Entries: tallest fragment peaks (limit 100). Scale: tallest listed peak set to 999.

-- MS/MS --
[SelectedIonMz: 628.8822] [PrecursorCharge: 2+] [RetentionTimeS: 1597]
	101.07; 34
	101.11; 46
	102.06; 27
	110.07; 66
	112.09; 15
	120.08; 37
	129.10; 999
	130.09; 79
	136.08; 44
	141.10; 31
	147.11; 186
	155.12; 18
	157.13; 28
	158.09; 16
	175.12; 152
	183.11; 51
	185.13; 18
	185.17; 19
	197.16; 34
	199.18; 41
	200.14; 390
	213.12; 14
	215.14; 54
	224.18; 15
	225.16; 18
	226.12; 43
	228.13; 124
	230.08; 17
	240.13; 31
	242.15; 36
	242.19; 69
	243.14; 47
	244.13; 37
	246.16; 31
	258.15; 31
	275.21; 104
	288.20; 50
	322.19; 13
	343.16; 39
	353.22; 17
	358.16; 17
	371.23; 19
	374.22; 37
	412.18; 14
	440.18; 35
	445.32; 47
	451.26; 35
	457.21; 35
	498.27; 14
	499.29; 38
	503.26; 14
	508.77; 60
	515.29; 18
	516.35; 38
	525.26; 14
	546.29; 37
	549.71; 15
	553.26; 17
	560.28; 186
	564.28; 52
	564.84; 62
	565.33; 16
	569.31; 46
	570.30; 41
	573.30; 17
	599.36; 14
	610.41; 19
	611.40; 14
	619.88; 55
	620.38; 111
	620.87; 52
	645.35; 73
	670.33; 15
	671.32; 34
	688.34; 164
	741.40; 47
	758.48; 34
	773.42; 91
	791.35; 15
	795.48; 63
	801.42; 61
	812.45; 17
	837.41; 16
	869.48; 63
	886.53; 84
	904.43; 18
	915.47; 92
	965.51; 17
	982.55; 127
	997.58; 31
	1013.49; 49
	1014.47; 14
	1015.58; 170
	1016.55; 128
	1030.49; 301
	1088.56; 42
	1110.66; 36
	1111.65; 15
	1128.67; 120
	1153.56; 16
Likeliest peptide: KLEQEIAGLKK
Confidence in the match: 0.99
Could also be: none in contention
Calculated mass: 1255.7500 Da
Precursor error: -0.1 ppm
Explained intensity: 44%
Cleavages seen: 9 of 10
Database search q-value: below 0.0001
Neutral mass: 1255.750 Da
Order taken from the database: E5-I6
Marked peaks: 147.11 (y1), 275.21 (y2), 445.32 (y4), 516.35 (y5), 758.48 (y7), 886.53 (y8), 1015.58 (y9), 1128.67 (y10), 564.84 (y10 2+), 242.19 (b2), 371.23 (b3), 499.29 (b4), 741.40 (b6), 812.45 (b7), 869.48 (b8), 982.55 (b9), 1110.66 (b10), 129.10 (y1-H2O), 130.09 (y1-NH3), 997.58 (y9-H2O), 1111.65 (y10-NH3), 224.18 (b2-H2O), 225.16 (b2-NH3), 353.22 (b3-H2O), 965.51 (b9-NH3), 101.11 (a1), 619.88 (parent-H2O 2+), 620.38 (parent-NH3 2+), 242.15 (internal IAG), 101.07 (immonium Q), 102.06 (immonium E)
Probable second peptide in the scan: NIDNLQGEQAR (2+), giving 175.12 (y1), 228.13 (b2), 246.16 (y2), 343.16 (b3), 374.22 (y3), 457.21 (b4), 503.26 (y4), 560.28 (y5), 688.34 (y6), 915.47 (y8), 1030.49 (y9)

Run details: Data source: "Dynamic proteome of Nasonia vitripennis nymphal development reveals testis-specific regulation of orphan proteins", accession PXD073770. Organism: Nasonia vitripennis. Cleaved with trypsin. Mass spectrometer used: Q Exactive HF.